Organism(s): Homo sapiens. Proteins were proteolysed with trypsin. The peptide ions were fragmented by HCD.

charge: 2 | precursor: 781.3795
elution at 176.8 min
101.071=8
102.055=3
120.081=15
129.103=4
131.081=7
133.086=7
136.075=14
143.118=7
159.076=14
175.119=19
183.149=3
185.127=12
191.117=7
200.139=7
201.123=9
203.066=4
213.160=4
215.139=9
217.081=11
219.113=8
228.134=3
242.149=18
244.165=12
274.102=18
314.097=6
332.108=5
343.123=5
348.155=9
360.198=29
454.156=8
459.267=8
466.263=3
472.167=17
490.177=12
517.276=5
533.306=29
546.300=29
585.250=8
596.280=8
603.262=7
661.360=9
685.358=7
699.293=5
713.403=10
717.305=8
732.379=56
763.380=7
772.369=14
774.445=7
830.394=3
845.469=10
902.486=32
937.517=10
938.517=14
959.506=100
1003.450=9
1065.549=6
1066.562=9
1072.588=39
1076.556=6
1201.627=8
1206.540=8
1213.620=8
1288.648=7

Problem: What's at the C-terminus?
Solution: Arginine (R).

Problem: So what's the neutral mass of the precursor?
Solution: Using (m/z − 1.00728) × 2, the mass is 1560.744 Da.

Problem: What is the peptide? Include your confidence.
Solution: SAN[Deamidated]SELGGIWSVGQR (fairly high)

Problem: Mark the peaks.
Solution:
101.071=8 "imm Q"
102.055=3 "imm E"
120.081=15 "?"
129.103=4 "?"
131.081=7 "a2"
133.086=7 "?"
136.075=14 "?"
143.118=7 "?"
159.076=14 "b2"
175.119=19 "y1"
183.149=3 "?"
185.127=12 "?"
191.117=7 "?"
200.139=7 "?"
201.123=9 "?"
203.066=4 "N[Deamidated]S internal"
213.160=4 "?"
215.139=9 "?"
217.081=11 "SE internal"
219.113=8 "?"
228.134=3 "LGG internal"
242.149=18 "?"
244.165=12 "?"
274.102=18 "b3"
314.097=6 "N[Deamidated]SE-H2O internal"
332.108=5 "N[Deamidated]SE internal"
343.123=5 "b4-H2O"
348.155=9 "?"
360.198=29 "y3"
454.156=8 "?"
459.267=8 "y4"
466.263=3 "?"
472.167=17 "b5-H2O"
490.177=12 "b5"
517.276=5 "?"
533.306=29 "?"
546.300=29 "y5"
585.250=8 "b6-H2O"
596.280=8 "?"
603.262=7 "b6"
661.360=9 "?"
685.358=7 "?"
699.293=5 "b8-H2O"
713.403=10 "?"
717.305=8 "b8"
732.379=56 "y6"
763.380=7 "?"
772.369=14 "?"
774.445=7 "?"
830.394=3 "b9"
845.469=10 "y7"
902.486=32 "y8"
937.517=10 "?"
938.517=14 "?"
959.506=100 "y9"
1003.450=9 "?"
1065.549=6 "?"
1066.562=9 "?"
1072.588=39 "y10"
1076.556=6 "?"
1201.627=8 "y11"
1206.540=8 "?"
1213.620=8 "?"
1288.648=7 "?"

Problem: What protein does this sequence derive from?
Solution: COP9 signalosome complex subunit 8 (COPS8, Q99627), residues 66 to 80.

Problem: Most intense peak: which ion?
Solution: The peak at m/z 959.506 is assigned to y9, which represents the last 9 residues (GGIWSVGQR), charge 1+.

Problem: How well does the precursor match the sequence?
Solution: Error -5.6 ppm vs. calculated m/z 781.3839.